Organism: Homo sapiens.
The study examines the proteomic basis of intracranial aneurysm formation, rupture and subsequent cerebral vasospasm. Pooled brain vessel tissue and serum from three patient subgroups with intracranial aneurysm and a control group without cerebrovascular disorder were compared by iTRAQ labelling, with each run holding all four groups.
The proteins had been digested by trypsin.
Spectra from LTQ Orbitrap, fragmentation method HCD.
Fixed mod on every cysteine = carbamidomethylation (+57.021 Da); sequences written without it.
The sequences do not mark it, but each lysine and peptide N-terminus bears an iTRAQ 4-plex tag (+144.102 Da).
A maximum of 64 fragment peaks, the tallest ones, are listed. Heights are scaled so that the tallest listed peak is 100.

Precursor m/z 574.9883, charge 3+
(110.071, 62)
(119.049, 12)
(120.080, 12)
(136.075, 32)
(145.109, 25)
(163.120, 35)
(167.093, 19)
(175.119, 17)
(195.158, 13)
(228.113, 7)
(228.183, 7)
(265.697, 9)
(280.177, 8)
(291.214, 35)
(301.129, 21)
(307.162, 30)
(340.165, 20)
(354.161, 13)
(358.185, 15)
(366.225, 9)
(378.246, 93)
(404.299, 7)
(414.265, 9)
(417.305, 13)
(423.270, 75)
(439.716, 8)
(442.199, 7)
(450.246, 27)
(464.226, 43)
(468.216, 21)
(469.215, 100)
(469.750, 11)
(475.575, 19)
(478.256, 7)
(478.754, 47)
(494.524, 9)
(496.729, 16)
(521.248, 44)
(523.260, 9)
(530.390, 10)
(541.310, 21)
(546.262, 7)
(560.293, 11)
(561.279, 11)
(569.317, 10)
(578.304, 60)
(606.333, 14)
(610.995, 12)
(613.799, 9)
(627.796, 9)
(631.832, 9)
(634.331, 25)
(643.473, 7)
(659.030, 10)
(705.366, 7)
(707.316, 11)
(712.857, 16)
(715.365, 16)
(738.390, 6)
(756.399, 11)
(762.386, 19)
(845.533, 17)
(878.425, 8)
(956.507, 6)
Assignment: KIISDYHQQFR (secure, 99%)
Modified residues: only the fixed ones; Formula: C73[13C]6H123N21[15N]2O20; Mass error: -1.5 ppm; Bond coverage: 8 of 10; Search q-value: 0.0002; Protein: Apolipoprotein B-100 (APOB, P04114); Taxon: Homo sapiens
Fragment ions: y1 at 175.12, y3 at 450.25, y4 at 578.30, y5 at 715.37, y5^2 at 358.19, y6 at 878.43, y6^2 at 439.72, b1 at 417.31, b2 at 530.39, b2^2 at 265.70, b3 at 643.47, b5 at 845.53, b5^2 at 423.27, y4-H2O at 560.29, y4-NH3 at 561.28, b5-H2O^2 at 414.27, prec-NH3^3 at 569.32, H immonium at 110.07, F immonium at 120.08, Y immonium at 136.08, intact tag at 145.11